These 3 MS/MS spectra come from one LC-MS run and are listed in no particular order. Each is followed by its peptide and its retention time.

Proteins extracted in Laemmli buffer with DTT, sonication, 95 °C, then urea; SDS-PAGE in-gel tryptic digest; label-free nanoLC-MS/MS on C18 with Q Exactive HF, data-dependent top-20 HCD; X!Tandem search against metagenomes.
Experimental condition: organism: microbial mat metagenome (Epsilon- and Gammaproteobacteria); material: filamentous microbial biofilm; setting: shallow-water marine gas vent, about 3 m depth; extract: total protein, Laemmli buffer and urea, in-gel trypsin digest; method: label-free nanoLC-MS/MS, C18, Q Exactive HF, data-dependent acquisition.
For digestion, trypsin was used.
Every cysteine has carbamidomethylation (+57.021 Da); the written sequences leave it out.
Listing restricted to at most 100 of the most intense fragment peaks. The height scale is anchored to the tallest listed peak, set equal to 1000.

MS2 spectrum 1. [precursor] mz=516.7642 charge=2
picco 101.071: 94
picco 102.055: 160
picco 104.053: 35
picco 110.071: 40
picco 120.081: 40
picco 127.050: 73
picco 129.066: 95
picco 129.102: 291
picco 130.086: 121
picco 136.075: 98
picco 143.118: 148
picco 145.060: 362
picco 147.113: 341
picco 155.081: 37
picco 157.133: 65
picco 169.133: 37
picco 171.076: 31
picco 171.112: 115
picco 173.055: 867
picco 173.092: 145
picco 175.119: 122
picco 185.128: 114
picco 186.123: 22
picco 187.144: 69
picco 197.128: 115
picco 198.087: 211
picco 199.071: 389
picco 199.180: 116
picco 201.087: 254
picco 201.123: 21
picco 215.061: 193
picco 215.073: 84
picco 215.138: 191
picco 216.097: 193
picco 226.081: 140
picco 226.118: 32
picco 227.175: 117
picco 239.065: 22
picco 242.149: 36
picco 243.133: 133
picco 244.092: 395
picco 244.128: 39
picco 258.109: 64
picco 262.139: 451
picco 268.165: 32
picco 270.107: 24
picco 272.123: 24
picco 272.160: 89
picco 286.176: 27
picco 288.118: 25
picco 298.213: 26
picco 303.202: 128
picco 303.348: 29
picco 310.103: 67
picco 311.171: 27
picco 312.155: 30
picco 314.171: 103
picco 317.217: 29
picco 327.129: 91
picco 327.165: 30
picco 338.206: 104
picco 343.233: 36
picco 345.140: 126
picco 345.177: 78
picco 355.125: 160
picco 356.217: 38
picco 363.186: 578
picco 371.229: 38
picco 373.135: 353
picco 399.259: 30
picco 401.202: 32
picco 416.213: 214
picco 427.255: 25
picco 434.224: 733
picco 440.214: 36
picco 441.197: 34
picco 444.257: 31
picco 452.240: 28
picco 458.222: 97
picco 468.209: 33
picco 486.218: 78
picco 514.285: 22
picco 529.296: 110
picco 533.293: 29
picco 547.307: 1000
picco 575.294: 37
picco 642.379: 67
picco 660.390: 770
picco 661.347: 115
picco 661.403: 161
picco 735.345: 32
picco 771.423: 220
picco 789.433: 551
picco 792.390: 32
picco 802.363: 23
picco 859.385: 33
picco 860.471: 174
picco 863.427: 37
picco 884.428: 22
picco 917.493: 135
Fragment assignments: y1 +K = 147.113, y2 +D = 262.139, y3 +T = 363.186, y4 +A = 434.224, y5 +L = 547.307, y6 +I = 660.390, y7 +E = 789.433, y8 +A = 860.471, y9 +G = 917.493, b2 +N(deam)G = 173.055, b3 +A = 244.092, b4 +E = 373.135, b5 +I = 486.218, y1-H2O = 129.102, y1-NH3 = 130.086, y2-H2O = 244.128, y3-H2O = 345.177, y4-H2O = 416.213, y5-H2O = 529.296, y6-H2O = 642.379, y7-H2O = 771.423, b3-H2O = 226.081, b4-H2O = 355.125, b5-H2O = 468.209, a2 = 145.060, a3 = 216.097, a4 = 345.140, a5 = 458.222, internal-GA-CO = 101.071, internal-GA = 129.066, internal-AT-H2O = 155.081, internal-LA-CO = 157.133, internal-AT = 173.092, internal-LA = 185.128, internal-IL-CO = 199.180, internal-AE = 201.087, internal-EI-CO = 215.138, internal-IL = 227.175, internal-EI = 243.133, internal-GAE = 258.109, internal-LAT-H2O = 268.165, internal-ATD-H2O = 270.107, internal-LAT = 286.176, internal-ATD = 288.118, internal-ILA = 298.213, internal-AEI = 314.171, internal-EIL-H2O = 338.206, internal-EIL = 356.217, internal-ILAT = 399.259, internal-LATD = 401.202, internal-AEIL = 427.255, E immonium = 102.055
Sequence: N(deam)GAEILATDK
Confidence: 0.99
Next best: -
RT: 65.5 min

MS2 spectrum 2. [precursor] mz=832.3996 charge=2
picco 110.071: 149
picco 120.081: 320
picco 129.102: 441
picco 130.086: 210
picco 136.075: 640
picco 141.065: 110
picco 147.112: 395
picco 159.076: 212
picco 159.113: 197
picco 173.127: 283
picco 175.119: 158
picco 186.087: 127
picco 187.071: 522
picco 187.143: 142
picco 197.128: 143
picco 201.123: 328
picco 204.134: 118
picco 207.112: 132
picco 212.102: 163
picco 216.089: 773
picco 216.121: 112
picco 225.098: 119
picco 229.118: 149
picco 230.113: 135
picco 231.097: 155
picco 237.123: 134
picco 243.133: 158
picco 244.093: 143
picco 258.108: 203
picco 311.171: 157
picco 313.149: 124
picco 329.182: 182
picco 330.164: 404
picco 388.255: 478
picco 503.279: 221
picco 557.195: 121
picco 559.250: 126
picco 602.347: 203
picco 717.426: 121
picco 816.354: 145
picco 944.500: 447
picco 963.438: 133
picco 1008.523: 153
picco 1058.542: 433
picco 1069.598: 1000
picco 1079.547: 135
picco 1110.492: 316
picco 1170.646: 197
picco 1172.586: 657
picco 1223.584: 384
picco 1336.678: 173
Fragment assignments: y1 +K = 147.112, y4 +GAL = 388.255, y5 +N(deam) = 503.279, y6 +V = 602.347, y9 +IND = 944.500, y10 +N = 1058.542, y11 +N = 1172.586, b2 +GE = 187.071, b3 +A = 258.108, y1-H2O = 129.102, y1-NH3 = 130.086, b8-NH3 = 816.354, a2 = 159.076, a3 = 230.113, internal-N(deam)GA = 244.093, F immonium = 120.081
Sequence: GEASFNNINDVN(deam)GALK
Confidence: 0.99
Next best: -
RT: 105.6 min

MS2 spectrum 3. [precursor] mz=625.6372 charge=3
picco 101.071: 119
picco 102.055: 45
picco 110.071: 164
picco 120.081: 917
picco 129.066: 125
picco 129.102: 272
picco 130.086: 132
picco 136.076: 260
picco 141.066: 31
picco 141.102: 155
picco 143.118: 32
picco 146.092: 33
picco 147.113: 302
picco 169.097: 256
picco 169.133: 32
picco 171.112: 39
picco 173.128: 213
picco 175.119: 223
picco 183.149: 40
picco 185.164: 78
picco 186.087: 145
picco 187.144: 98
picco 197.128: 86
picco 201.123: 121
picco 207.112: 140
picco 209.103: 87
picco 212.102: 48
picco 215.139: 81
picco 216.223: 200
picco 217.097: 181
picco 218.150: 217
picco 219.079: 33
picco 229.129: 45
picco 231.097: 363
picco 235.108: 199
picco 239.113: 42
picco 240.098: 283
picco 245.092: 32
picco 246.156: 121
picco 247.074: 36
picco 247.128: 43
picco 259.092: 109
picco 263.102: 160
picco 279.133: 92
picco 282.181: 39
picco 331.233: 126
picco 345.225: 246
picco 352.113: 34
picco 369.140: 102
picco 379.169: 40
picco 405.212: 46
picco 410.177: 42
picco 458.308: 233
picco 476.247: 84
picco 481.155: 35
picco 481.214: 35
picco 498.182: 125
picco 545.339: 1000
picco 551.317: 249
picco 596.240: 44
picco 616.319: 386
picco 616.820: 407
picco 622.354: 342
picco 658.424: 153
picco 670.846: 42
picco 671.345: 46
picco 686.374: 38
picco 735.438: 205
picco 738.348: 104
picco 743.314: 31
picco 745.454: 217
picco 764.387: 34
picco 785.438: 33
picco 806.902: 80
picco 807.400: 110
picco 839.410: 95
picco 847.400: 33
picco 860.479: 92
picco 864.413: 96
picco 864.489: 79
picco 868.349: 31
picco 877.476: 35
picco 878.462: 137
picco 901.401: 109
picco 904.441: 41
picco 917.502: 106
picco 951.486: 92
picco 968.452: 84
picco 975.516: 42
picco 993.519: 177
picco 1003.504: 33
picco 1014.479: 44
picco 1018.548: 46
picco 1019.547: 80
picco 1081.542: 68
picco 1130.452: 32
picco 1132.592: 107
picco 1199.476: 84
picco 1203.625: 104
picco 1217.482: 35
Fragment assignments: y1 +R = 175.119, y2 +A = 246.156, y3 +V = 345.225, y4 +I = 458.308, y5 +S = 545.339, y6 +L = 658.424, y7 +S = 745.454, y8 +D = 860.479, y9 +G = 917.502, y10 +T = 1018.548, y11 +N = 1132.592, y12 +A = 1203.625, y13²⁺ +H = 670.846, y16²⁺ +SNA = 806.902, y17²⁺ +N(deam) = 864.413, b2 +FN(deam) = 263.102, b7 = 743.314, b11 = 1130.452, b12 +S = 1217.482, y2-NH3 = 229.129, b2-H2O = 245.092, b12-H2O = 1199.476, a2 = 235.108, internal-SNAH = 410.177, H immonium = 110.071, F immonium = 120.081, y13²⁺ iso1 = 671.345, y16²⁺ iso1 = 807.400
Sequence: FN(deam)SNAHANTGDSLSIVAR
Confidence: 0.95
Next best: -
RT: 79.7 min